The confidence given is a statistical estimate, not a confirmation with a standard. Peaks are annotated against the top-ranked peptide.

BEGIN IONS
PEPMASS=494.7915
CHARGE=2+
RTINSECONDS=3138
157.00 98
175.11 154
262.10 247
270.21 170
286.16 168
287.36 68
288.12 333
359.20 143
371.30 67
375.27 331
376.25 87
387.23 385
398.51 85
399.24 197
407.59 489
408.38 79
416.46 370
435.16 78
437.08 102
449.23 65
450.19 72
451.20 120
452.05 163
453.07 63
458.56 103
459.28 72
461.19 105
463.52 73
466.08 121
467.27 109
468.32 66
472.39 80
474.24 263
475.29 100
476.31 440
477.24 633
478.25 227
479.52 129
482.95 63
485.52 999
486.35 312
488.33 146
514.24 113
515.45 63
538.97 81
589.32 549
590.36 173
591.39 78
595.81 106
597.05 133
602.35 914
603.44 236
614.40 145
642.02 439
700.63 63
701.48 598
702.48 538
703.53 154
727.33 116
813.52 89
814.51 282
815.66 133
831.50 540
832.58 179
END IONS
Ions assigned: [(262.10, "y2"), (375.27, "y3"), (488.33, "y4"), (602.35, "y5"), (701.48, "y6"), (288.12, "b3"), (387.23, "b4"), (614.40, "b6"), (727.33, "b7"), (157.00, "b2-H2O"), (270.21, "b3-H2O"), (359.20, "a4"), (175.11, "b2 or y1"), (814.51, "y7 or b8"), (485.52, "precursor-H2O++"), (376.25, "y3 13C"), (603.44, "y5 13C")]
Peptide matches:
1. SSLVNLISR	firm
Modified residues: none; Elemental formula: C42H77N13O14; Calculated mass: 987.5713 Da; Cleavages seen: 5 of 8; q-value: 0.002; Stretches of unproven order: S1-L3, S8-R9

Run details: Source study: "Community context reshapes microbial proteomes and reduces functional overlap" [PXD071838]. Proteins were cut into peptides with trypsin. Precursors were fragmented using CID. MS2 resolution: low (0.5 m/z tolerance).